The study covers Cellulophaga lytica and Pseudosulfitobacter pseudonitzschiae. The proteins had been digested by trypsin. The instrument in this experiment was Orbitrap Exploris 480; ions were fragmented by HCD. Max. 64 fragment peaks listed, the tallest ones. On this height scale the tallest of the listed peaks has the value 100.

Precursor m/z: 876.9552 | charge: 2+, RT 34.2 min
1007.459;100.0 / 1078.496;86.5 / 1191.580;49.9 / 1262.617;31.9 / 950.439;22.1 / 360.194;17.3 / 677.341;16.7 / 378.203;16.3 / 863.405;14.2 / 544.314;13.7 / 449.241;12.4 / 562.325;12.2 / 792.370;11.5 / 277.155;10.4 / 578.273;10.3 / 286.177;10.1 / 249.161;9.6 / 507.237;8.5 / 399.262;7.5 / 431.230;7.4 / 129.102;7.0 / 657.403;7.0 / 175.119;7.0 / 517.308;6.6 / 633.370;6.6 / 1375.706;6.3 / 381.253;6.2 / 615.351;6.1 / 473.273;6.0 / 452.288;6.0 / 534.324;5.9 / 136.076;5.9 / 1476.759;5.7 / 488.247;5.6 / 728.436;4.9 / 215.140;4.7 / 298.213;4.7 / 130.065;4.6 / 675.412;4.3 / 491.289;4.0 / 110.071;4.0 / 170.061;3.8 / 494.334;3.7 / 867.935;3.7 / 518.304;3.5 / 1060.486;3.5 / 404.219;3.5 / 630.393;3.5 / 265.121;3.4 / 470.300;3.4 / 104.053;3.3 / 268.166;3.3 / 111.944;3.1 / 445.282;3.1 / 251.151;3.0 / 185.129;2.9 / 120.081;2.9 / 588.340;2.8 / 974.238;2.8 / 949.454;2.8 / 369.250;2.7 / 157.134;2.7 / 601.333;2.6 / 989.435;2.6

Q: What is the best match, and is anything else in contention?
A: LYTLALAGSADVASMNR
Probability: 99%

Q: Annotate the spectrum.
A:
- 104.053: M immonium
- 136.076: Y immonium
- 157.134: internal-LA-CO
- 175.119: y1
- 185.129: internal-LA
- 215.140: internal-TL
- 249.161: a2
- 265.121: internal-YT
- 268.166: internal-TLA-H2O
- 277.155: b2
- 286.177: internal-TLA
- 298.213: internal-LAL
- 360.194: b3-H2O
- 369.250: internal-LALA
- 378.203: b3
- 399.262: internal-TLAL
- 449.241: internal-YTLA
- 473.273: b4-H2O
- 491.289: b4
- 507.237: y4
- 544.314: b5-H2O
- 562.325: b5
- 578.273: y5
- 657.403: b6-H2O
- 675.412: b6
- 677.341: y6
- 728.436: b7-H2O
- 792.370: y7
- 863.405: y8
- 950.439: y9
- 1007.459: y10
- 1060.486: y11-H2O
- 1078.496: y11
- 1191.580: y12
- 1262.617: y13
- 1375.706: y14
- 1476.759: y15

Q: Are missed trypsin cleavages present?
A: The peptide contains none.

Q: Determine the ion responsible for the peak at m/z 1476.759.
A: m/z 1476.759 is assigned as y15, that is, the last 15 residues (TLALAGSADVASMNR), charge 1+.